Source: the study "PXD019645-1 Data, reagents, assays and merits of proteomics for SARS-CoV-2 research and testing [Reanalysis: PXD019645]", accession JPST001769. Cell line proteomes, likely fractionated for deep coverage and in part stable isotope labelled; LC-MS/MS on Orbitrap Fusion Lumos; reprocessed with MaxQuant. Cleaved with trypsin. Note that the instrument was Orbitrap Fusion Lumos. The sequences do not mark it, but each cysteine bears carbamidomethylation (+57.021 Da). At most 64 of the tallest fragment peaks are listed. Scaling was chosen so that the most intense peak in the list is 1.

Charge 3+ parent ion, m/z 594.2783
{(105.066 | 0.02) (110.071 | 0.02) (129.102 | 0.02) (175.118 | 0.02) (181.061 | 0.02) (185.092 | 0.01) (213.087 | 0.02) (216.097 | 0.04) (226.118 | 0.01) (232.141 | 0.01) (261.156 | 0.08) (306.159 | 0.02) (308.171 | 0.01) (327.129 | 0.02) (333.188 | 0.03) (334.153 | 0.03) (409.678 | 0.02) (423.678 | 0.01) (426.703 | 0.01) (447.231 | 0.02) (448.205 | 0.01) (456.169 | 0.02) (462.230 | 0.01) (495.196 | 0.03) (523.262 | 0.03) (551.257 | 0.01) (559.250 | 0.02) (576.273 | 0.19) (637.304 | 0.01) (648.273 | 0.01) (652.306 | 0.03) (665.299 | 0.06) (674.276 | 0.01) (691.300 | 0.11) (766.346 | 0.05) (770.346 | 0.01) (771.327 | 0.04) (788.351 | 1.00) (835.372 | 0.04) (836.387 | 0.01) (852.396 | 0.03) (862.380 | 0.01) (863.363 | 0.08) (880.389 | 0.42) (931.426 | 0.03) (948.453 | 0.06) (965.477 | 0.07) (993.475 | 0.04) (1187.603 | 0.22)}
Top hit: SQGLHENNIPDNETGR (prob. 0.99)
Chemical formula: C71H113N25O29
Precursor mass error: -0.3 ppm
Share of listed intensity explained: 77%
Bond coverage: 12 of 15
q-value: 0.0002
Stretches of unproven order: S1-Q2, G3-H5
Assigned peaks: 175.118 = y1 | 232.141 = y2 | 333.188 = y3 | 462.230 = y4 | 576.273 = y5 | 691.300 = y6 | 788.351 = y7 | 216.097 = b2 | 523.262 = b5 | 652.306 = b6 | 766.346 = b7 | 880.389 = b8 | 993.475 = b9 | 559.250 = y5-NH3 | 674.276 = y6-NH3 | 770.346 = y7-H2O | 771.327 = y7-NH3 | 862.380 = b8-H2O | 863.363 = b8-NH3 | 852.396 = a8 | 965.477 = a9 | 185.092 = internal-PD-CO | 213.087 = internal-PD | 308.171 = internal-GLH | 327.129 = internal-PDN | 456.169 = internal-PDNE | 495.196 = internal-HENN | 110.071 = immonium H